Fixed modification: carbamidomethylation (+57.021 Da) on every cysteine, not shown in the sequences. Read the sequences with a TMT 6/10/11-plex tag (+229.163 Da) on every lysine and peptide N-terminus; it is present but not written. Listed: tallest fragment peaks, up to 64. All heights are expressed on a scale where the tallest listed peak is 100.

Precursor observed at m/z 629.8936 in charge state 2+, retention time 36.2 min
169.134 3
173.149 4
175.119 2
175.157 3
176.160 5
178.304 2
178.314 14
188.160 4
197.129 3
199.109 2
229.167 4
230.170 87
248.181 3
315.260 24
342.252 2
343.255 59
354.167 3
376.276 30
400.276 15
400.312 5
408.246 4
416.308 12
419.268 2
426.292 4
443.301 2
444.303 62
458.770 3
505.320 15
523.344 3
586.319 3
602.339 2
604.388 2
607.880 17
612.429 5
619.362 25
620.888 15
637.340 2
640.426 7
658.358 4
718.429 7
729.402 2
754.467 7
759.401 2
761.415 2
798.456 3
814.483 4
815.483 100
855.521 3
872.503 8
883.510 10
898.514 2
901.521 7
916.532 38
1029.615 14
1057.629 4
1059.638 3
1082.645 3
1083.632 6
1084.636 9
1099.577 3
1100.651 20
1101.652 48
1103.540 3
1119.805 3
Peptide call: LTPVNEK 99%
Theoretical neutral mass: 1257.7698 Da
Precursor error: +2.2 ppm
Intensity explained: 69%
Backbone bonds with an ion: 6 of 6
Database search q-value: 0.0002
Precursor neutral mass: 1257.773 Da
Annotated peaks:
376.276: y1
505.320: y2
619.362: y3
718.429: y4
815.483: y5
408.246: y5++
916.532: y6
458.770: y6++
343.255: b1
444.303: b2
640.426: b4
754.467: b5
883.510: b6
602.339: y3-NH3
798.456: y5-NH3
898.514: y6-H2O
426.292: b2-H2O
523.344: b3-H2O
315.260: a1
416.308: a2
612.429: a4
855.521: a6
620.888: precursor-H2O++
169.134: PV-CO internal
197.129: PV internal
199.109: TP internal
230.170: cleaved tag

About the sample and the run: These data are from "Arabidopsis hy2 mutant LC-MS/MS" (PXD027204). The biological material was derived from Arabidopsis thaliana. Sample details: strain: Col-4; material: seedlings; genotype: wild type; medium: half-strength Murashige and Skoog, 1% sucrose, agar; fraction: 5. Digestion was done with trypsin. Note that the data were acquired on Orbitrap Fusion Lumos with HCD fragmentation.